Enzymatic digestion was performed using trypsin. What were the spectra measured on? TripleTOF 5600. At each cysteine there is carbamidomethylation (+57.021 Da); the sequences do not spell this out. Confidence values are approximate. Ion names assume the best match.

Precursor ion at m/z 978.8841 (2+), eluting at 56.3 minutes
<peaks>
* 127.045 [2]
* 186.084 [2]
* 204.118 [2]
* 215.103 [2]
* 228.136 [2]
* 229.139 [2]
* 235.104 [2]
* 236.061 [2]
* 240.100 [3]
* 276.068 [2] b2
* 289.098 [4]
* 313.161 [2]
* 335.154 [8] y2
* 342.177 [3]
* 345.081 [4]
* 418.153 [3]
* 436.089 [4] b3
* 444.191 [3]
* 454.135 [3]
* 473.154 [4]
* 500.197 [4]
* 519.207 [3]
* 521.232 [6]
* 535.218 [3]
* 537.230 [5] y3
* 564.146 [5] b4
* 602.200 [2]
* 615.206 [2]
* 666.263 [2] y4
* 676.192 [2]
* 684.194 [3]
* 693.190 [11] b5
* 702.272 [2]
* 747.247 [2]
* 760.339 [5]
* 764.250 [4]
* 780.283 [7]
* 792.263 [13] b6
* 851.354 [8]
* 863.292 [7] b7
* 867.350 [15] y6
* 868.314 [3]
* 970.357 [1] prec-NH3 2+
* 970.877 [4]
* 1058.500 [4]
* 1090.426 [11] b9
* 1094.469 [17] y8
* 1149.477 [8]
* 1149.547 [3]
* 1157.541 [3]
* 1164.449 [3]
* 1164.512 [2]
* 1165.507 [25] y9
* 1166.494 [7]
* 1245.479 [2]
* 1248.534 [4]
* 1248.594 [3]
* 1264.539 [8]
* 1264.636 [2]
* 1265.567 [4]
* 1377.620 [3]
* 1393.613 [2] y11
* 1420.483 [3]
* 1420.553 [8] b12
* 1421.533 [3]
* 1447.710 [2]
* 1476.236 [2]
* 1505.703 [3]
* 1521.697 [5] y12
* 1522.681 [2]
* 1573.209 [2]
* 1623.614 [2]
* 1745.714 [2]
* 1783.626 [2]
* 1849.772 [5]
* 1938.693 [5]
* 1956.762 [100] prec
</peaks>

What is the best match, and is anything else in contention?
DCCQEVANISNEW(ox)CR (very likely, 90%)

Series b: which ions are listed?
b2, b3, b4, b5, b6, b7, b9 and b12.

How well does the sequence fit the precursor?
m/z calculated: 978.8853. Resulting error: -1.2 ppm.

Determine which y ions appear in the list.
y2, y3, y4, y6, y8, y9, y11 and y12.